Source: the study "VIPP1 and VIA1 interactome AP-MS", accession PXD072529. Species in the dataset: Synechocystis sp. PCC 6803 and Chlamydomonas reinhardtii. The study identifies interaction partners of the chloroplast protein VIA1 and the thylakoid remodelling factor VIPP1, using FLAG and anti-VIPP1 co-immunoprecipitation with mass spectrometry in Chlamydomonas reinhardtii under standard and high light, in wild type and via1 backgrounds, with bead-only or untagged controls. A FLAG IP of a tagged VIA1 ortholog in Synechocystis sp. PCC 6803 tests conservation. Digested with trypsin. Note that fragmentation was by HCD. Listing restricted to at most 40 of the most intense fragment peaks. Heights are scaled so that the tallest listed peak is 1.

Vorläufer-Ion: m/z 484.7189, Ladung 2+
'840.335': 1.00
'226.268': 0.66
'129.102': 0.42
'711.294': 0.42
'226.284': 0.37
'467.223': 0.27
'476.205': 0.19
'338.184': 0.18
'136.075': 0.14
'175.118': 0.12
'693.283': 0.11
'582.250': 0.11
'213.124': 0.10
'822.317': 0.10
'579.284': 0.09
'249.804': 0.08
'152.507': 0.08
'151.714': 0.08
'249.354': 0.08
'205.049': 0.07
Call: KEEDEYR
Confidence: 99%
Modified residues: none
Molecular formula: C40H61N11O17
Monoisotopic mass: 967.4247 Da
Precursor mass error: -1.5 ppm
Matched intensity: 57%
Bonds covered: 6 of 6
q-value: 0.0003
Precursor neutral mass: 967.423 Da
Order not fixed by the main ion series: none
Peaks accounted for: imm Y at 136.075, y1 at 175.118, y2 at 338.184, y3 at 467.223, precursor-NH3 2+ at 476.205, y4 at 582.250, y5-H2O at 693.283, y5 at 711.294, y6-H2O at 822.317, y6 at 840.335